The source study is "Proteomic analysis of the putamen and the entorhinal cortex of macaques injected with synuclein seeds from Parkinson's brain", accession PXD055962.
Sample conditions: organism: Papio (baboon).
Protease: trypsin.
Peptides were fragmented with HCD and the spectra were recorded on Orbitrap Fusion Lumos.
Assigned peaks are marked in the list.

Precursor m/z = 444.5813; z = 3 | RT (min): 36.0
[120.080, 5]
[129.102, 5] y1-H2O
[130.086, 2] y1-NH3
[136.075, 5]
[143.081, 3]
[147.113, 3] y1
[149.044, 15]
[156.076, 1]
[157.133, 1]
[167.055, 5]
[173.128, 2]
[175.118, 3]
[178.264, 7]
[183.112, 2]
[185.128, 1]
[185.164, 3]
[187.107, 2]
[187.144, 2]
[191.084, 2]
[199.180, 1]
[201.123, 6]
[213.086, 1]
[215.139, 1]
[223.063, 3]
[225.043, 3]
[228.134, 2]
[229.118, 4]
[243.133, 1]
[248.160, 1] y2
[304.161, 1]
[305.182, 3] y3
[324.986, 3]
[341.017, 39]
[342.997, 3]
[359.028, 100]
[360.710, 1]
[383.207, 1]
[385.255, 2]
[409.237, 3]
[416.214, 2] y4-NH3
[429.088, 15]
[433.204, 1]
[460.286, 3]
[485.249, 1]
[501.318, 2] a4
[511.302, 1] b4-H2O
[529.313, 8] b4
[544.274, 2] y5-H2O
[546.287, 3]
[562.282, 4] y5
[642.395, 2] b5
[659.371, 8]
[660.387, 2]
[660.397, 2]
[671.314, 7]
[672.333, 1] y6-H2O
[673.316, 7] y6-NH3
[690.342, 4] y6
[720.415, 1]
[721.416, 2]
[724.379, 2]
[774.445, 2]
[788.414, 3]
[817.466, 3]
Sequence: KWTLLQEQGTK - 0.90
Modified residues: none
Molecular formula: C60H98N16O18
Calculated mass: 1330.7245 Da
Mass error: -1.8 ppm
Intensity explained: 14%
Bond coverage: 6 of 10
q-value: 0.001
Observed mass: 1330.722 Da
Residues whose order the peaks leave open: K1-L4, E7-Q8